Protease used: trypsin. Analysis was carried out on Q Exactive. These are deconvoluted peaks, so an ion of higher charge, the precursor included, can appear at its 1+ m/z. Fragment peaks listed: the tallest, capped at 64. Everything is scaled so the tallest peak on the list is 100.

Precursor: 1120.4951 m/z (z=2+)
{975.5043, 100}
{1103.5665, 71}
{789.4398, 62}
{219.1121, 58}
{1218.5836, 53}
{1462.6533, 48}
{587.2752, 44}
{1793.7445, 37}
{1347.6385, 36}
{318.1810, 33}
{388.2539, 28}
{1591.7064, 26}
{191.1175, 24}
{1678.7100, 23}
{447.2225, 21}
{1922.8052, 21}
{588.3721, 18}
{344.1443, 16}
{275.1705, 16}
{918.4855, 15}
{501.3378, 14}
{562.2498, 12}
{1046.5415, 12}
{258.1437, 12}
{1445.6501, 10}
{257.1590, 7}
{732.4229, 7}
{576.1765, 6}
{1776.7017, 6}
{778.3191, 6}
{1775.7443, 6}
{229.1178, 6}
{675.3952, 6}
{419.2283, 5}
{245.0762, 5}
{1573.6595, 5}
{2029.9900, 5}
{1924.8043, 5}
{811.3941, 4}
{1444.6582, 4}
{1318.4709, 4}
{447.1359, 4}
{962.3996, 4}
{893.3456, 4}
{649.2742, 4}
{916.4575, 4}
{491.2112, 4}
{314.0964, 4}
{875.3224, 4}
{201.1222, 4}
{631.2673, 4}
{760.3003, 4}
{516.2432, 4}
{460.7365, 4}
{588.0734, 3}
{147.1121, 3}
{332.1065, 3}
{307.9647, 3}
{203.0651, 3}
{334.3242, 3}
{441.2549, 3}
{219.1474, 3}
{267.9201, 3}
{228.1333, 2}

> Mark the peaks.
y1: 147.11
a2: 191.12
internal SL: 201.12
internal DS: 203.07
b2: 219.11
internal VE: 229.12
internal ED: 245.08
y2-H2O: 257.16
y2-NH3: 258.14
y2: 275.17
internal EDS-H2O: 314.10
b3: 318.18
internal EDS: 332.11
internal VED: 344.14
y3: 388.25
a4: 419.23
internal DSED: 447.14
b4: 447.22
internal FVED: 491.21
y4: 501.34
b5: 562.25
y5: 588.37
b6-H2O: 631.27
b6: 649.27
y6: 675.40
y7: 732.42
b7-H2O: 760.30
b7: 778.32
y8: 789.44
b8: 893.35
y9: 918.49
y10: 975.50
y11: 1046.54
y12: 1103.57
y13: 1218.58
y14: 1347.64
y15-H2O: 1444.66
y15-NH3: 1445.65
y15: 1462.65
y16: 1591.71
y17: 1678.71
y18-H2O: 1775.74
y18: 1793.74
y19: 1922.81

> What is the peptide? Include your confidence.
AFVEDSEDEDGAGEGGSSLLQK
Chance of being right: 99%

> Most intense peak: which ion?
The signal at m/z 975.5043 corresponds to y10, namely the last 10 residues (GEGGSSLLQK), charge 1+.